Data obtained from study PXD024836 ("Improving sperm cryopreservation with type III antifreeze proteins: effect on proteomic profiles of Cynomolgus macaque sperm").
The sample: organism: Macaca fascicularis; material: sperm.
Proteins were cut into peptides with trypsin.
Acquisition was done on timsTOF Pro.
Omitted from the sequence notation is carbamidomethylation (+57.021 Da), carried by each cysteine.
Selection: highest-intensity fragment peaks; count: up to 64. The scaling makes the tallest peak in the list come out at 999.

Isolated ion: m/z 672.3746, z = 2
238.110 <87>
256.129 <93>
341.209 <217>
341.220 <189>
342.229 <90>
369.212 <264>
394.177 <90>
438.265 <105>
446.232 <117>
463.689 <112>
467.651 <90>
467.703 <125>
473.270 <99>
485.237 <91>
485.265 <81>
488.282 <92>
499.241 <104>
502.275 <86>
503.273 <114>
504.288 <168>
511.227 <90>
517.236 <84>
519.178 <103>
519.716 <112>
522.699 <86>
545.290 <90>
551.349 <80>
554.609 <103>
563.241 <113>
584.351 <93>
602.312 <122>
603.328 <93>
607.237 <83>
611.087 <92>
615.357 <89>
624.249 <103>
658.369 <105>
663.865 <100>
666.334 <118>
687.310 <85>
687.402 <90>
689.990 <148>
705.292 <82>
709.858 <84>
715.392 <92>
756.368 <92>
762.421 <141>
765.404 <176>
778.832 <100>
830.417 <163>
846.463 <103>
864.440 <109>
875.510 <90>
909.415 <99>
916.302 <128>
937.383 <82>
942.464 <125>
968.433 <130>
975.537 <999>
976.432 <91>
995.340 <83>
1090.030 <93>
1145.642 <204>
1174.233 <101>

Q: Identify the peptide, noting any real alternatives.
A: {"PTGIPIVYELNK": "almost certain, 99%"}

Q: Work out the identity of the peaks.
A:
- b3+, 256.129
- b4+, 369.212
- internal-PIVY, 473.270
- y4-H2O+, 485.265
- y8++, 488.282
- y4+, 503.273
- internal-PIVYE, 602.312
- precursor-NH3++, 663.865
- y5+, 666.334
- internal-PIVYEL, 715.392
- y6+, 765.404
- y8+, 975.537
- y10+, 1145.642

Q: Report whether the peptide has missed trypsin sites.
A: None.

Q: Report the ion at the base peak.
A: At m/z 975.537 the ion is y8+, which denotes the last 8 residues (PIVYELNK), charge 1+.

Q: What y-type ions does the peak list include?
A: y4, y5, y6, y8 and y10.